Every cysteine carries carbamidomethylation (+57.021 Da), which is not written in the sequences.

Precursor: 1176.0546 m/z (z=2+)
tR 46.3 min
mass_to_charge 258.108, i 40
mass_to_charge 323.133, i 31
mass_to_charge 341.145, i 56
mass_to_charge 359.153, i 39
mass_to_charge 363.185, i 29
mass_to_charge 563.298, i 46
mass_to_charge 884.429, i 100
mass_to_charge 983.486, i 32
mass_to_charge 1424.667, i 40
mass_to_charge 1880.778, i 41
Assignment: EQTIANGDVNYYVGTYSITDK (90%)
Molecular formula: C103H155N25O38
Theoretical neutral mass: 2350.0965 Da
Error: -0.8 ppm
Intensity explained: 75%
Backbone bonds with an ion: 6 of 20
Order not shown by the fragments: E1-Q2, I4-Y12, G14-Y16, S17-I18, T19-K21
Ions assigned: b2 (258.108), b3-H2O (341.145), b3 (359.153), y3 (363.185), y5 (563.298), y8 (884.429), y9 (983.486)

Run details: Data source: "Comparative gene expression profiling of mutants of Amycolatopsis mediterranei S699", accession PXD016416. The sample derives from Amycolatopsis mediterranei S699. The sample: material: cells. enzyme=trypsin. Mass spectrometer used: Q Exactive.